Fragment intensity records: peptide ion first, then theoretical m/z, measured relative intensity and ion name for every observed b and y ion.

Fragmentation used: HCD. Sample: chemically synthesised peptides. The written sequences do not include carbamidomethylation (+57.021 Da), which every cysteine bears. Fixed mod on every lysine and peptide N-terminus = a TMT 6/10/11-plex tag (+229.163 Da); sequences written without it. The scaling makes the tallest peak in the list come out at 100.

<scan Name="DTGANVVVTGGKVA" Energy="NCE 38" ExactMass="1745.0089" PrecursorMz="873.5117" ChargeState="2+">
<mz_array>345.197 446.245 503.266 546.381 574.303 603.403 660.424 688.346 761.472 779.454 787.415 828.988 860.540 886.483 959.609 985.552 1058.677 1086.599 1143.621 1172.720 1200.642 1243.757 1300.779 1401.826</mz_array>
<intensity_array>100 27 36 8 36 14 23 98 36 15 63 4 24 44 17 17 4 5 2 4 3 1 2 4</intensity_array>
<assignment>"b1" "b2" "b3" "y3" "b4" "y4" "y5" "b5" "y6" "b12^2" "b6" "b13^2" "y7" "b7" "y8" "b8" "y9" "b9" "b10" "y10" "b11" "y11" "y12" "y13"</assignment>
</scan>

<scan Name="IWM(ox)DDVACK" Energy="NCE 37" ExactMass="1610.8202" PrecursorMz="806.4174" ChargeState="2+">
<mz_array>343.254 376.276 529.334 536.306 607.344 676.369 706.412 791.396 821.439 906.423 936.466 1005.491 1076.528 1083.501 1269.581</mz_array>
<intensity_array>100 34 33 45 50 2 50 3 33 9 22 3 2 2 3</intensity_array>
<assignment>"b1" "y1" "b2" "y2" "y3" "b3" "y4" "b4" "y5" "b5" "y6" "b6" "b7" "y7" "y8"</assignment>
</scan>

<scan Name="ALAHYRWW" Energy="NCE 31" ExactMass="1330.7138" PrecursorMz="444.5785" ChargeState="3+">
<mz_array>205.097 301.207 311.697 391.176 414.291 424.204 471.280 485.328 547.278 564.319 622.387 710.341 785.451 847.400 918.437</mz_array>
<intensity_array>5 27 10 4 63 22 13 100 15 2 7 92 2 16 4</intensity_array>
<assignment>"y1" "b1" "b4^2" "y2" "b2" "y5^2" "b6^2" "b3" "y3" "b7^2" "b4" "y4" "b5" "y5" "y6"</assignment>
</scan>

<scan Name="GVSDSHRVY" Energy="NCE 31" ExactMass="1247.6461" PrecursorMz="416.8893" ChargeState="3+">
<mz_array>182.081 287.192 287.658 331.174 386.260 388.688 437.251 473.292 484.759 574.310 588.319 661.342 675.351 776.369 863.401</mz_array>
<intensity_array>13 18 37 42 41 4 34 22 25 39 100 27 16 10 9</intensity_array>
<assignment>"y1" "b1" "y4^2" "y5^2" "b2" "y6^2" "y3" "b3" "b7^2" "y4" "b4" "y5" "b5" "y6" "y7"</assignment>
</scan>

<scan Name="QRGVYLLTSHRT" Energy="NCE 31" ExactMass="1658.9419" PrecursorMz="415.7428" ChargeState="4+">
<mz_array>207.116 250.632 257.669 276.167 286.179 301.156 335.714 358.229 413.226 417.245 473.787 500.258 514.302 530.329 580.853 601.305 624.369 670.420 714.389 833.483 946.567</mz_array>
<intensity_array>7 7 2 6 2 4 18 1 20 100 100 57 1 25 3 52 1 4 8 17 9</intensity_array>
<assignment>"y3^2" "y4^2" "b2^2" "y2" "b3^2" "y5^2" "b4^2" "b1" "y3" "b5^2" "b6^2" "y4" "b11^3" "b7^2" "b8^2" "y5" "b9^2" "b4" "y6" "b5" "b6"</assignment>
</scan>

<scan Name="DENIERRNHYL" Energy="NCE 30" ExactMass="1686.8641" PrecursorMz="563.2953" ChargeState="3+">
<mz_array>295.165 345.197 429.738 432.224 474.240 493.759 494.260 546.267 550.802 571.809 588.283 607.823 628.831 672.344 830.409</mz_array>
<intensity_array>14 29 100 10 19 7 5 7 10 19 13 37 15 40 28</intensity_array>
<assignment>"y2" "b1" "y6^2" "y3" "b2" "b6^2" "y7^2" "y4" "y8^2" "b7^2" "b3" "y9^2" "b8^2" "y10^2" "b5"</assignment>
</scan>

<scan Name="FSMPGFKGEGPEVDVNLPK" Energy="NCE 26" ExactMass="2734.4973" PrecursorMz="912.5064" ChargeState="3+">
<mz_array>376.276 377.239 464.271 473.328 586.413 595.311 627.359 655.870 692.364 700.456 720.391 748.902 749.385 797.429 799.524 861.950 896.454 911.484 914.551 920.533 968.998 994.067 1013.619 1018.532 1022.578 1071.104 1075.553 1132.095 1136.624 1180.140 1180.622 1239.715 1253.712 1296.736 1425.779 1439.776 1482.800 1496.797 1936.988</mz_array>
<intensity_array>11 16 23 100 13 27 11 6 1 15 29 14 9 1 21 22 4 10 11 4 51 3 6 10 3 23 33 13 4 8 8 5 8 9 1 3 4 2 1</intensity_array>
<assignment>"y1" "b1" "b2" "y2" "y3" "b3" "b7^2" "b8^2" "b4" "y4" "b9^2" "b10^2" "b5" "b11^2" "y5" "b12^2" "b6" "b13^2" "y6" "y13^2" "b14^2" "y14^2" "y7" "b15^2" "y15^2" "y16^2" "b16^2" "b17^2" "y17^2" "y18^2" "b18^2" "y9" "b7" "y10" "y11" "b9" "y12" "b10" "b14"</assignment>
</scan>

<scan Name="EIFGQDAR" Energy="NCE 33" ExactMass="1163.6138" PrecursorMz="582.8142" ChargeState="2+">
<mz_array>175.119 246.156 359.213 472.297 546.263 619.365 676.387 693.331 804.445 806.416 919.472 990.509</mz_array>
<intensity_array>10 100 14 11 2 8 3 3 3 4 33 2</intensity_array>
<assignment>"y1" "y2" "b1" "b2" "y5" "b3" "b4" "y6" "b5" "y7" "b6" "b7"</assignment>
</scan>

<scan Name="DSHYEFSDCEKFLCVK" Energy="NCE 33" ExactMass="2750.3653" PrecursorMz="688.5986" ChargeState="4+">
<mz_array>285.148 318.191 345.197 366.679 374.733 376.276 431.201 432.229 475.344 504.735 548.251 569.288 605.764 619.622 626.896 635.375 668.645 685.780 691.418 706.340 748.459 750.301 771.433 803.066 828.946 861.394 872.462 895.527 928.930 945.997 1010.518 1059.006 1092.049</mz_array>
<intensity_array>41 3 11 37 1 37 100 11 20 20 8 64 15 24 14 42 15 3 11 3 12 3 24 1 18 7 37 8 2 31 16 2 3</intensity_array>
<assignment>"b3^2" "y3^2" "b1" "b4^2" "y4^2" "y1" "b5^2" "b2" "y2" "b6^2" "b7^2" "b3" "b8^2" "b11^3" "y6^2" "y3" "b12^3" "b9^2" "y7^2" "b13^3" "y4" "b10^2" "y8^2" "y15^3" "y9^2" "b5" "y10^2" "y5" "b11^2" "y11^2" "y12^2" "b13^2" "y13^2"</assignment>
</scan>

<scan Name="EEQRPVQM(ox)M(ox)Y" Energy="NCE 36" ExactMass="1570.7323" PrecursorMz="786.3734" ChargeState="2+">
<mz_array>359.213 484.772 488.255 548.801 616.314 622.319 772.415 1096.595</mz_array>
<intensity_array>75 50 100 75 50 25 50 25</intensity_array>
<assignment>"b1" "b6^2" "b2" "b7^2" "b3" "b8^2" "b4" "b7"</assignment>
</scan>

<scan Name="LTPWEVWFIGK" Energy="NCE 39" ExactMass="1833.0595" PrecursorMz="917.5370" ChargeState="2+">
<mz_array>343.254 376.276 433.297 444.302 546.381 693.450 727.434 856.477 879.529 955.545 978.597 1107.640 1141.624 1288.693 1390.772</mz_array>
<intensity_array>100 31 76 82 34 34 10 47 45 24 14 5 12 7 16</intensity_array>
<assignment>"b1" "y1" "y2" "b2" "y3" "y4" "b4" "b5" "y5" "b6" "y6" "y7" "b7" "b8" "y9"</assignment>
</scan>

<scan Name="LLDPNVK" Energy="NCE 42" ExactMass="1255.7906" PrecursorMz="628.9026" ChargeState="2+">
<mz_array>343.254 376.276 456.338 475.344 571.365 589.387 668.418 686.440 782.461 801.467 881.529 914.551</mz_array>
<intensity_array>44 34 20 12 96 8 2 100 7 8 3 6</intensity_array>
<assignment>"b1" "y1" "b2" "y2" "b3" "y3" "b4" "y4" "b5" "y5" "b6" "y6"</assignment>
</scan>

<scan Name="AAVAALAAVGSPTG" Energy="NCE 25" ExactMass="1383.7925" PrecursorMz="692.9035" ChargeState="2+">
<mz_array>177.087 274.140 361.172 418.193 471.313 517.262 542.350 588.299 613.387 659.336 726.471 797.508 868.545 967.614 1024.635 1111.667</mz_array>
<intensity_array>3 100 12 8 2 8 4 3 7 1 13 19 34 30 14 33</intensity_array>
<assignment>"y2" "y3" "y4" "y5" "b3" "y6" "b4" "y7" "b5" "y8" "b6" "b7" "b8" "b9" "b10" "b11"</assignment>
</scan>